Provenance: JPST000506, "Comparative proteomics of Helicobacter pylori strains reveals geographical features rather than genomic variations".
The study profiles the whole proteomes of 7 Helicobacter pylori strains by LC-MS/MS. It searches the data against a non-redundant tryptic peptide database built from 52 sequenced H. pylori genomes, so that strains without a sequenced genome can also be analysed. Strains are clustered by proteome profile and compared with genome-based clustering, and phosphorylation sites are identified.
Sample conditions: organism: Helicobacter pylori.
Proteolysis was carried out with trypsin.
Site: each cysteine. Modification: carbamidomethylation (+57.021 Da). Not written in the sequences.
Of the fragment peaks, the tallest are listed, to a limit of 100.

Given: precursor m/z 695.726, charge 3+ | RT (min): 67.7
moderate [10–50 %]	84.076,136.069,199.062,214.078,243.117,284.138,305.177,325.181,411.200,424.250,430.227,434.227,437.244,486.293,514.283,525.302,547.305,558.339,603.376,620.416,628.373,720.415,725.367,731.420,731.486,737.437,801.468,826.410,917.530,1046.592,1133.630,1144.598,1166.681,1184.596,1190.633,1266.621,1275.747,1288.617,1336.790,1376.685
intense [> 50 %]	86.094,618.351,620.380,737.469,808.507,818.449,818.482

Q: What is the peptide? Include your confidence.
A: NPVITLVASGSEVSLALESAK
How sure: almost certain
Alternatives: none

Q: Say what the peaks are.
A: y3 at 305.177; y4 at 434.227; y5 at 547.305; y6 at 618.351; y7 at 731.420; y8 at 818.449; y9 at 917.530; y10 at 1046.592; y11 at 1133.630; y12 at 1190.633; b4 at 424.250; b5 at 525.302; b7 at 737.469; b8 at 808.507; b6-H2O at 620.380; b7-NH3 at 720.415; Imm-L/I at 86.094

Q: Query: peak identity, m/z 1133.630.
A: That peak, m/z 1133.630, is y11: the last 11 residues (SEVSLALESAK), charge 1+.

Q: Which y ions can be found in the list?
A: y3, y4, y5, y6, y7, y8, y9, y10, y11 and y12.

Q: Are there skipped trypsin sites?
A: It has none.